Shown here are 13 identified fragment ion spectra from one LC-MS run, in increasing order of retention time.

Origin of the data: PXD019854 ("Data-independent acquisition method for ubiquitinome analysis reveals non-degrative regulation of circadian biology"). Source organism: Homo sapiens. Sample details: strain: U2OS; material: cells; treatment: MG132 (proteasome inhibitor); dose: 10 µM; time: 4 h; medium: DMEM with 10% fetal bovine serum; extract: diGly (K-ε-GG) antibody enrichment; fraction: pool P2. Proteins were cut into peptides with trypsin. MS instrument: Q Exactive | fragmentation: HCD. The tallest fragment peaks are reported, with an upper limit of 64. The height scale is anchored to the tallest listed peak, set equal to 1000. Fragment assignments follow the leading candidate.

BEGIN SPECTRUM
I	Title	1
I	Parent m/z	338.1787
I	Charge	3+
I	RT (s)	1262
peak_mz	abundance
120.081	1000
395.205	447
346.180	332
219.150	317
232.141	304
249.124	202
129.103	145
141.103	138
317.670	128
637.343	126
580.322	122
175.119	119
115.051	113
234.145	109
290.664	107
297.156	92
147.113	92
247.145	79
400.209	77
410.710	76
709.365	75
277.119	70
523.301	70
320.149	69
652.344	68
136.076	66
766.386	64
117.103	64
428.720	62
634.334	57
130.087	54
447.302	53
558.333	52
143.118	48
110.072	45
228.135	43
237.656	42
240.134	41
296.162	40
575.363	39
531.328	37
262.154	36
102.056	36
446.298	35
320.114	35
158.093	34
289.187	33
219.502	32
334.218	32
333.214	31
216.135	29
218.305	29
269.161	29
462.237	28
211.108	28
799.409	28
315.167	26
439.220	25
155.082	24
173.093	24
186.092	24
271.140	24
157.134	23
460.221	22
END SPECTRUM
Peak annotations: 175.119 y1; 232.141 y2; 395.205 y3; 637.343 y4; 766.386 y5; 247.145 b2; 158.093 y1-NH3; 219.150 a2; 249.124 internal-FE-CO; 277.119 internal-FE; 102.056 immonium E; 120.081 immonium F; 136.076 immonium Y
ID: VFEK(+114.04)YGR [0.99]
PTMs: a diglycine remnant of ubiquitin on K4 | Calculated monoisotopic mass: 1011.5138 Da

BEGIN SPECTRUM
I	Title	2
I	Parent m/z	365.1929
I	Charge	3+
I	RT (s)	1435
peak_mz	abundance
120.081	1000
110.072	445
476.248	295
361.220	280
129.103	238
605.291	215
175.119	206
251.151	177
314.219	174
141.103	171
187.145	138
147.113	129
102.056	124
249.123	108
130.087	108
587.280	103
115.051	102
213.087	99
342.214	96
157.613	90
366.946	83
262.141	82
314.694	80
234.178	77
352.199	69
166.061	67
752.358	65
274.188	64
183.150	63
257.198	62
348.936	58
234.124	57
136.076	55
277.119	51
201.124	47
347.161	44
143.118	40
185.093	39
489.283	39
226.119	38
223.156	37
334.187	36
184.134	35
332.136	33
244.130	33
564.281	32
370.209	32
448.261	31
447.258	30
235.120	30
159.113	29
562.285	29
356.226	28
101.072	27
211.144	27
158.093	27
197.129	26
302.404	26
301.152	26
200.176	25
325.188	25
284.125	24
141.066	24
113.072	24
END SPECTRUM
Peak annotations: 175.119 y1; 274.188 y2; 361.220 y3; 476.248 y4; 605.291 y5; 752.358 y6; 342.214 b2; 489.283 b3; 158.093 y1-NH3; 587.280 y5-H2O; 325.188 b2-NH3; 301.152 b4-NH3 2+; 314.219 a2; 249.123 internal-FE-CO; 277.119 internal-FE; 102.056 immonium E; 120.081 immonium F
ID: K(+114.04)VFEDSVR [0.99]
PTMs: a diglycine remnant of ubiquitin on K1 | Calculated monoisotopic mass: 1092.5564 Da

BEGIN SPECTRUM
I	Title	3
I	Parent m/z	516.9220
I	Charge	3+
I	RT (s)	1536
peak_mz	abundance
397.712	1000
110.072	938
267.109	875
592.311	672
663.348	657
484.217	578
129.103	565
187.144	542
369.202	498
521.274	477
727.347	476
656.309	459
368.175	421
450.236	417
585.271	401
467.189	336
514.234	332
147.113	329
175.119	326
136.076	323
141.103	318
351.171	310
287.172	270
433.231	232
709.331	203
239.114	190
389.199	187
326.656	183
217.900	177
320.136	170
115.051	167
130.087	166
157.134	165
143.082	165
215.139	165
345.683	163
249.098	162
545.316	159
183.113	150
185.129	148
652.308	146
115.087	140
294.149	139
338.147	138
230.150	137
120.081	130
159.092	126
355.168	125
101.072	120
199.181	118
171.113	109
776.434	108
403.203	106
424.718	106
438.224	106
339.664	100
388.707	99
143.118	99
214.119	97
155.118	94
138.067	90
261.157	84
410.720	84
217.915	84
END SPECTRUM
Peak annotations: 147.113 y1; 294.149 y2; 351.171 y3; 514.234 y4; 585.271 y5; 656.309 y6; 727.347 y7; 267.109 b2; 338.147 b3; 467.189 b4; 709.331 b5; 355.168 b5 2+; 129.103 y1-H2O; 130.087 y1-NH3; 230.150 y2-CH4SO; 287.172 y3-CH4SO; 450.236 y4-CH4SO; 521.274 y5-CH4SO; 592.311 y6-CH4SO; 663.348 y7-CH4SO; 776.434 y8-CH4SO; 249.098 b2-H2O; 320.136 b3-H2O; 438.224 b7-H2O 2+; 239.114 a2; 214.119 internal-AAA; 110.072 immonium H; 136.076 immonium Y
ID: HEAEK(+114.04)LAAAYGM(+15.99)K [0.99]
PTMs: a diglycine remnant of ubiquitin on K5 and oxidation on M12 | Calculated monoisotopic mass: 1547.7402 Da

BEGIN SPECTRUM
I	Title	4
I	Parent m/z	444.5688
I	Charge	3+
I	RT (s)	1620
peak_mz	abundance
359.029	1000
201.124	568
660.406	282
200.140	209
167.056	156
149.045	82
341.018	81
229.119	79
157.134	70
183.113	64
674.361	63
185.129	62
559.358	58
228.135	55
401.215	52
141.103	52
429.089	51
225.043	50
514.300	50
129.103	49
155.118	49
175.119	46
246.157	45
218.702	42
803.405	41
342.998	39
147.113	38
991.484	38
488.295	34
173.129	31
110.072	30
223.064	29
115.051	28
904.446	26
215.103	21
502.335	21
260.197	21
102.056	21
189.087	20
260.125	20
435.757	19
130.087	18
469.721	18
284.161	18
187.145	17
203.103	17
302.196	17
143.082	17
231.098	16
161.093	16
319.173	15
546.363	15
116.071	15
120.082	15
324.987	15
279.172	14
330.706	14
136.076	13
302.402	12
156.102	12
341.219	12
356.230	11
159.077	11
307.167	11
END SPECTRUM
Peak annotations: 175.119 y1; 246.157 y2; 488.295 y3; 674.361 y5; 803.405 y6; 904.446 y7; 991.484 y8; 228.135 b2; 341.219 b3; 200.140 a2; 102.056 immonium E
ID: NIISTEDAK(+114.04)AR [0.90]
PTMs: a diglycine remnant of ubiquitin on K9 | Calculated monoisotopic mass: 1330.6841 Da

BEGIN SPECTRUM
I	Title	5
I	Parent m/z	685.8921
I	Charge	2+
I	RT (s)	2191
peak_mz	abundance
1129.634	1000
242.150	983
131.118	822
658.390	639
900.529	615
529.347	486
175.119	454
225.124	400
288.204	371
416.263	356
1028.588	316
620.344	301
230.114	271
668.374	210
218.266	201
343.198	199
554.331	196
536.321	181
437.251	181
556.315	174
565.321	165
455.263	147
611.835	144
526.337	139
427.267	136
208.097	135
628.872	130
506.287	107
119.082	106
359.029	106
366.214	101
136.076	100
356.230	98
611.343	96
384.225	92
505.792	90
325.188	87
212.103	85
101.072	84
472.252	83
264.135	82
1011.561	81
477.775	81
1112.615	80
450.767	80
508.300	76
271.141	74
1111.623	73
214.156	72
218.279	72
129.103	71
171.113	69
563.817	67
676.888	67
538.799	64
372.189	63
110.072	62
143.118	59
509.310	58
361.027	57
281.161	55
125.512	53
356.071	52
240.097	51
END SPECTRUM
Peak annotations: 175.119 y1; 288.204 y2; 416.263 y3; 529.347 y4; 658.390 y5; 900.529 y6; 450.767 y6 2+; 1028.588 y7; 1129.634 y8; 565.321 y8 2+; 242.150 b2; 343.198 b3; 1011.561 y7-NH3; 505.792 y7-H2O 2+; 506.287 y7-NH3 2+; 1111.623 y8-H2O; 1112.615 y8-NH3; 556.315 y8-H2O 2+; 620.344 y9-H2O 2+; 225.124 b2-NH3; 325.188 b3-H2O; 214.156 a2; 676.888 prec-H2O 2+; 212.103 internal-QT-H2O; 230.114 internal-QT; 372.189 internal-K(+114.04)E; 472.252 internal-TQK(+114.04); 101.072 immonium Q
ID: LQTQK(+114.04)ELQLR [0.99]
PTMs: a diglycine remnant of ubiquitin on K5 | Calculated monoisotopic mass: 1369.7678 Da

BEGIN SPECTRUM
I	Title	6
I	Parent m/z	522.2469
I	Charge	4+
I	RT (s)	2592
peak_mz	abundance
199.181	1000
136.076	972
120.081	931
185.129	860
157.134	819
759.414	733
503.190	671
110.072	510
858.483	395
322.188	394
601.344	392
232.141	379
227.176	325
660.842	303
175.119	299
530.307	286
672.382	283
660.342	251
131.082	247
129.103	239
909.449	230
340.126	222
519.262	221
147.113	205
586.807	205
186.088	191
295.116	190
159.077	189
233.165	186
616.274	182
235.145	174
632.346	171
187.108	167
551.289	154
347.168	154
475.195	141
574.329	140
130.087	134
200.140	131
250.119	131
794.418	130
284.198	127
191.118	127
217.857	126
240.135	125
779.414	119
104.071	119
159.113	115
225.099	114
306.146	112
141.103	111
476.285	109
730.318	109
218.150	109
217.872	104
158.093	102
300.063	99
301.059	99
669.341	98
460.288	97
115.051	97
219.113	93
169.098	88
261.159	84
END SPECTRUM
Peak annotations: 147.113 y1; 218.150 y2; 460.288 y3; 574.329 y4; 794.418 y6; 909.449 y7; 225.099 b2; 340.126 b3; 503.190 b4; 616.274 b5; 730.318 b6; 129.103 y1-H2O; 130.087 y1-NH3; 200.140 y2-H2O; 475.195 a4; 110.072 immonium H; 136.076 immonium Y
ID: HSDYINANYVDGYNK(+114.04)AK [0.99]
PTMs: a diglycine remnant of ubiquitin on K15 | Calculated monoisotopic mass: 2084.9552 Da

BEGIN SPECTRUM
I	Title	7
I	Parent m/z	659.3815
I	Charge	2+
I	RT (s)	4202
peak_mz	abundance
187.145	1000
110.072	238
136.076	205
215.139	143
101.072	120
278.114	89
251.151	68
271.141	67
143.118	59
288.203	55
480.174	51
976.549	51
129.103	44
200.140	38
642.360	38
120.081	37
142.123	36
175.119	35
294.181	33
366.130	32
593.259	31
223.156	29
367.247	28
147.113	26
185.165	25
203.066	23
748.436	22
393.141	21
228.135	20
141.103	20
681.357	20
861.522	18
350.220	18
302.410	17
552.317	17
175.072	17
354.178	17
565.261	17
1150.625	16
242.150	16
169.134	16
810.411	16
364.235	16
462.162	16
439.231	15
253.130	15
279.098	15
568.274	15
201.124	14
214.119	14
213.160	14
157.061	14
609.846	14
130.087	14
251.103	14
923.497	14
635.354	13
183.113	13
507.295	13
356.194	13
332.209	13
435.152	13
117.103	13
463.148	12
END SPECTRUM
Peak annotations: 147.113 y1; 294.181 y2; 507.295 y4; 635.354 y5; 748.436 y6; 861.522 y7; 976.549 y8; 609.846 y9 2+; 129.103 y1-H2O; 130.087 y1-NH3; 439.231 b3-H2O; 552.317 b4-H2O; 101.072 immonium Q; 120.081 immonium F
ID: VK(+114.04)DILQNVFK [0.90]
PTMs: a diglycine remnant of ubiquitin on K2 | Calculated monoisotopic mass: 1316.7452 Da

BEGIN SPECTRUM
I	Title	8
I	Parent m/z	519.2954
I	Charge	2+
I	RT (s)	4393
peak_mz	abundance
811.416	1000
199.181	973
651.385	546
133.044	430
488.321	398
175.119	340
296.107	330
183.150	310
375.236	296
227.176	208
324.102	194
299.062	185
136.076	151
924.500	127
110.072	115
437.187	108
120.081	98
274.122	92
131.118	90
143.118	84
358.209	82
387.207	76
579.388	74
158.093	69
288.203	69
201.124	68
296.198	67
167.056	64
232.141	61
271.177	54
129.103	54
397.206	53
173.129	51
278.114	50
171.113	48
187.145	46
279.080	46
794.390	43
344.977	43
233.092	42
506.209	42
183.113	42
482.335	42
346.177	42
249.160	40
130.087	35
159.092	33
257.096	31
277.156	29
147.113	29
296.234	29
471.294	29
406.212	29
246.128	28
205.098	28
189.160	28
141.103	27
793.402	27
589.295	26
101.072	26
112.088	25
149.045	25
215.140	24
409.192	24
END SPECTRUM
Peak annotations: 175.119 y1; 288.203 y2; 375.236 y3; 488.321 y4; 651.385 y5; 811.416 y6; 406.212 y6 2+; 924.500 y7; 227.176 b2; 387.207 b3; 158.093 y1-NH3; 271.177 y2-NH3; 358.209 y3-NH3; 471.294 y4-NH3; 793.402 y6-H2O; 794.390 y6-NH3; 397.206 y6-H2O 2+; 199.181 a2; 173.129 internal-IS-CO; 183.113 internal-IS-H2O; 201.124 internal-IS; 246.128 internal-LC(+57.02)-CO; 249.160 internal-YI-CO; 274.122 internal-LC(+57.02); 277.156 internal-YI; 296.107 internal-C(+57.02)Y-CO; 324.102 internal-C(+57.02)Y; 437.187 internal-LC(+57.02)Y; 112.088 immonium R-NH3; 133.044 immonium C(cam); 136.076 immonium Y
ID: LLC(+57.02)YISLR [0.99]
PTMs: carbamidomethylation on C3 | Calculated monoisotopic mass: 1036.5739 Da

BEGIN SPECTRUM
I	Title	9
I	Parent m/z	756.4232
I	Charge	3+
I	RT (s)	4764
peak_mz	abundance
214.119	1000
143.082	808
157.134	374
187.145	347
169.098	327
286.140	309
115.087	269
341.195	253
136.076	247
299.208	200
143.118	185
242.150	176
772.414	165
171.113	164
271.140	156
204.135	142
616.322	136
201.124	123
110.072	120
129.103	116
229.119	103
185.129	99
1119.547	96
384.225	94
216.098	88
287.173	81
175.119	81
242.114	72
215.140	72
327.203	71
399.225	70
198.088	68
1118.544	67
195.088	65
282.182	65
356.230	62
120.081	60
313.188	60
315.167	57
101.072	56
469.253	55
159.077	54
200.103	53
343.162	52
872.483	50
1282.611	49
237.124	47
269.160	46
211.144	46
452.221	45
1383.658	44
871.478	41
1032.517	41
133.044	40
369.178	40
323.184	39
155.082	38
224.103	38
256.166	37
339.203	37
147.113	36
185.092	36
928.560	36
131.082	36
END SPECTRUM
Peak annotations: 175.119 y1; 928.560 y7; 159.077 b2; 216.098 b3; 315.167 b4; 198.088 b3-H2O; 131.082 a2; 287.173 a4; 101.072 immonium Q; 110.072 immonium H; 136.076 immonium Y
ID: GTGVIQLYEIQHGDLK(+114.04)LLR [0.90]
PTMs: a diglycine remnant of ubiquitin on K16 | Calculated monoisotopic mass: 2266.2434 Da

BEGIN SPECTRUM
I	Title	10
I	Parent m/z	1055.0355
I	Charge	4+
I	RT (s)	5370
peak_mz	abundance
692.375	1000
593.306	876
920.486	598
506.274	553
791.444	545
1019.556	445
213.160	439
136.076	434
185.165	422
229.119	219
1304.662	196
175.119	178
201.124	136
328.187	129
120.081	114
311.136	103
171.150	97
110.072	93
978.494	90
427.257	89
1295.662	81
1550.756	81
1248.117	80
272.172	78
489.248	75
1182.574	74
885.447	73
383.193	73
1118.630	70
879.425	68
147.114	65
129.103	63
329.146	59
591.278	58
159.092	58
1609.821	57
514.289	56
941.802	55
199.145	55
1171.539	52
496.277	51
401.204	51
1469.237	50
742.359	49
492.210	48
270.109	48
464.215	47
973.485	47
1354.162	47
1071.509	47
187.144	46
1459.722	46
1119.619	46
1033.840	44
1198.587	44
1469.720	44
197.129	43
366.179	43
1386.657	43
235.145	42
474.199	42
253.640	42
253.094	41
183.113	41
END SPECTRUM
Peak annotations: 175.119 y1; 506.274 y4; 253.640 y4 2+; 593.306 y5; 692.375 y6; 791.444 y7; 920.486 y8; 1019.556 y9; 1118.630 y10; 1609.821 y15; 213.160 b2; 427.257 b4; 742.359 b7; 879.425 b8; 978.494 b9; 1182.574 b11; 1295.662 b12; 1248.117 b22 2+; 1304.662 b23 2+; 1033.840 b28 3+; 489.248 y4-NH3; 1459.722 b27-H2O 2+; 185.165 a2; 171.150 internal-VV-CO; 199.145 internal-VV; 201.124 internal-DI-CO; 229.119 internal-DI; 253.094 internal-HD; 328.187 internal-LVD; 329.146 internal-PSGS; 366.179 internal-EHV; 492.210 internal-PSGSY; 591.278 internal-PSGSYV; 110.072 immonium H; 120.081 immonium F; 136.076 immonium Y
ID: VLVDGEEHVGFLK(+114.04)TDGSFVVHDIPSGSYVVEVVSPAYR [0.90]
PTMs: a diglycine remnant of ubiquitin on K13 | Calculated monoisotopic mass: 4216.1117 Da

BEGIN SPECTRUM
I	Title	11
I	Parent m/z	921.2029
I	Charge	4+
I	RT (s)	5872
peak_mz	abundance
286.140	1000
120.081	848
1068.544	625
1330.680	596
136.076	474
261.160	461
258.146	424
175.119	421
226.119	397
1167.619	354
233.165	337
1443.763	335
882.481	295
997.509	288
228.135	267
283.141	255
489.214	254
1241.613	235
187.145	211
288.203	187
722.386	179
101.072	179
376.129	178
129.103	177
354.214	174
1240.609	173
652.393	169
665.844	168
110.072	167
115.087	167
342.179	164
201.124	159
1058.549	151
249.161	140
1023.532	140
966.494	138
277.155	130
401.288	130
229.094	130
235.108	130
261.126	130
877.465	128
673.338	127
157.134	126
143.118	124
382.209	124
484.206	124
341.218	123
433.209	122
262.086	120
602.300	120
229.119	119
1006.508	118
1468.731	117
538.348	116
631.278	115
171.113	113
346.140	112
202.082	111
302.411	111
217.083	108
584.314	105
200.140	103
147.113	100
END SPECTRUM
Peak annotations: 175.119 y1; 288.203 y2; 401.288 y3; 538.348 y4; 652.393 y5; 882.481 y7; 997.509 y8; 1068.544 y9; 1167.619 y10; 584.314 y10 2+; 1330.680 y11; 665.844 y11 2+; 1443.763 y12; 722.386 y12 2+; 966.494 y16 2+; 1058.549 y18 2+; 286.140 b3; 433.209 b4; 631.278 b6-H2O; 258.146 a3; 143.118 internal-GI-CO; 171.113 internal-GI; 200.140 internal-NI-CO; 202.082 internal-NS; 217.083 internal-SE; 226.119 internal-PQ; 228.135 internal-NI; 229.094 internal-NN; 233.165 internal-IF-CO; 235.108 internal-FS; 249.161 internal-IY-CO; 261.126 internal-IM(+15.99); 261.160 internal-IF; 262.086 internal-M(+15.99)N; 277.155 internal-IY; 283.141 internal-PQG; 341.218 internal-NII; 342.179 internal-NNI; 376.129 internal-M(+15.99)NN; 382.209 internal-PQGV; 489.214 internal-IM(+15.99)NN; 101.072 immonium Q; 110.072 immonium H; 120.081 immonium F; 136.076 immonium Y
ID: DGIFSESTFNSPQGVAIM(+15.99)NNIIYVADTENHLIR [0.90]
PTMs: oxidation on M18 | Calculated monoisotopic mass: 3680.7781 Da

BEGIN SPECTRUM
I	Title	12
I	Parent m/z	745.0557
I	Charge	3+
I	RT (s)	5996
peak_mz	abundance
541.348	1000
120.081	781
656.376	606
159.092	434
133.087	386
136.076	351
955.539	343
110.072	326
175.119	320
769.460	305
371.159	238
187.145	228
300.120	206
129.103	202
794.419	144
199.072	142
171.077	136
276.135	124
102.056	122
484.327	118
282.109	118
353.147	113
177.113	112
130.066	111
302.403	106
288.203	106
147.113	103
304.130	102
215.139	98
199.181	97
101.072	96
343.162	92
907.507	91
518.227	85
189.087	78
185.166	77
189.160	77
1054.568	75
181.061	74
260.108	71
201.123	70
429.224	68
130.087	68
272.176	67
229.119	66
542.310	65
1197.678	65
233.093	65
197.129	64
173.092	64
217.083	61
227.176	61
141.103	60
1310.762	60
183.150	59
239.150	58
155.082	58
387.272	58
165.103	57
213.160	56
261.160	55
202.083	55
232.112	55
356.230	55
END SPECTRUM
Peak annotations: 175.119 y1; 288.203 y2; 387.272 y3; 484.327 y4; 541.348 y5; 656.376 y6; 769.460 y7; 955.539 y8; 1197.678 y9; 1310.762 y10; 217.083 b2; 199.072 b2-H2O; 300.120 b3-H2O; 371.159 b4-H2O; 518.227 b5-H2O; 102.056 a1; 189.087 a2; 155.082 internal-GP; 173.092 internal-TA; 185.166 internal-VL-CO; 197.129 internal-PV; 201.123 internal-LD-CO; 213.160 internal-VL; 229.119 internal-LD; 232.112 internal-C(+57.02)V-CO; 260.108 internal-C(+57.02)V; 276.135 internal-FQ; 356.230 internal-LK(+114.04); 429.224 internal-K(+114.04)W; 542.310 internal-LK(+114.04)W; 101.072 immonium Q; 120.081 immonium F; 159.092 immonium W
ID: ESTAFQC(+57.02)VLK(+114.04)WLDGPVIR [0.99]
PTMs: carbamidomethylation on C7 and a diglycine remnant of ubiquitin on K10 | Calculated monoisotopic mass: 2232.1361 Da

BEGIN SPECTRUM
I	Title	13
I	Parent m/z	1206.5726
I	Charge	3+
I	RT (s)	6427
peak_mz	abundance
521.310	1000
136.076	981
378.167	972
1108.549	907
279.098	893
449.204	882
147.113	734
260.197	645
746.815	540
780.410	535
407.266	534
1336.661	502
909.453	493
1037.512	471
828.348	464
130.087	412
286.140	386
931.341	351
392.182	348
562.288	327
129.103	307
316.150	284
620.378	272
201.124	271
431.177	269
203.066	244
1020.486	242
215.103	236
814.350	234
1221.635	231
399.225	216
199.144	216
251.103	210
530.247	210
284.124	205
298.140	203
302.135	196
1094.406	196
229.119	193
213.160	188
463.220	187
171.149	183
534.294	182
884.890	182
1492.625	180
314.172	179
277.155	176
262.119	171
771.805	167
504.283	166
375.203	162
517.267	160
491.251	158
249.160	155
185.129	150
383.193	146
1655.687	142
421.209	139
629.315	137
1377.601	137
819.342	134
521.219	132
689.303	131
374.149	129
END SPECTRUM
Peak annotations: 147.113 y1; 260.197 y2; 407.266 y3; 521.310 y4; 620.378 y5; 780.410 y6; 909.453 y7; 1037.512 y8; 1108.549 y9; 1221.635 y10; 1336.661 y11; 279.098 b2; 378.167 b3; 449.204 b4; 562.288 b5; 1377.601 b12; 689.303 b12 2+; 1492.625 b13; 746.815 b13 2+; 1655.687 b14; 828.348 b14 2+; 884.890 b15 2+; 129.103 y1-H2O; 130.087 y1-NH3; 504.283 y4-NH3; 1020.486 y8-NH3; 819.342 b14-H2O 2+; 251.103 a2; 421.209 a4; 534.294 a5; 171.149 internal-VV-CO; 185.129 internal-AI; 199.144 internal-VV; 201.124 internal-IS; 203.066 internal-DS; 213.160 internal-IV; 215.103 internal-DV; 229.119 internal-LD; 249.160 internal-YI-CO; 262.119 internal-NF; 277.155 internal-YI; 284.124 internal-VDS-H2O; 286.140 internal-DVA; 298.140 internal-DSI-H2O; 302.135 internal-VDS; 314.172 internal-VVD; 316.150 internal-DSI; 374.149 internal-C(+57.02)VN; 375.203 internal-NFL; 392.182 internal-LDY; 399.225 internal-DVAI; 431.177 internal-DSID; 463.220 internal-ALDY; 491.251 internal-DYIV; 521.219 internal-C(+57.02)VNF; 136.076 immonium Y
ID: YDVAISSC(+57.02)C(+57.02)HALDYIVVDSIDIAQEC(+57.02)VNFLK [0.99]
PTMs: carbamidomethylation on C8, carbamidomethylation on C9 and carbamidomethylation on C26 | Calculated monoisotopic mass: 3616.6888 Da